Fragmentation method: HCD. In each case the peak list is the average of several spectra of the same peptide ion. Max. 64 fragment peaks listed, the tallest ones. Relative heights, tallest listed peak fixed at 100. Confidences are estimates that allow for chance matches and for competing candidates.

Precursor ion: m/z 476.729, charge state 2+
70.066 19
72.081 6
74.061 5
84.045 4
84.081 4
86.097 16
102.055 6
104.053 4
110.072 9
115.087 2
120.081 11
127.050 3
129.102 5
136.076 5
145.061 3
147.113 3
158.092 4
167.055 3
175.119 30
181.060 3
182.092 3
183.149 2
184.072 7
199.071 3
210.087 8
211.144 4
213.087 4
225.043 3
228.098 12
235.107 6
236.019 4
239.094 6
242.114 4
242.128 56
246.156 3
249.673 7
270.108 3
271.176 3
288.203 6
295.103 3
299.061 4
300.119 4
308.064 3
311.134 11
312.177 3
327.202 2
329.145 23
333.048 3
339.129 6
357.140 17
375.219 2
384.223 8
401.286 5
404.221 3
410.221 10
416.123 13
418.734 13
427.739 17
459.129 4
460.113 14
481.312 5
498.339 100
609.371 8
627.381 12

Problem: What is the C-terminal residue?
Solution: Arginine [R].

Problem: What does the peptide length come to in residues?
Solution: 8 amino acid residues.

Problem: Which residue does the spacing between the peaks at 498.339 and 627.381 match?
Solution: The spacing of 129.042 matches glutamate (E), whose residue mass is 129.043.

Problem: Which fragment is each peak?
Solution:
175.119,y1 +R
288.203,y2 +I
401.286,y3 +L
498.339,y4 +P
249.673,y4^2
627.381,y5 +E
145.061,b2 +SG
158.092,y1-NH3
271.176,y2-NH3
481.312,y4-NH3
609.371,y5-H2O
384.223,y7-H3PO4^2
127.050,b2-H2O
228.098,b3-H3PO4
308.064,b3-H2O
357.140,b4-H3PO4
427.739,precursor-H3PO4^2
183.149,internal PL-CO
211.144,internal PL
70.066,imm(P)
84.045,imm(E-H2O)
86.097,imm(L/I)
102.055,imm(E)

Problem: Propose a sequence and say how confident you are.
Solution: SGT[+79.9663]EPLIR, 0.85; else S[+79.9663]GTEPLIR, 0.15

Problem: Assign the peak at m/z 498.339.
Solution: m/z 498.339: y4, the last 4 residues (PLIR), charge 1+.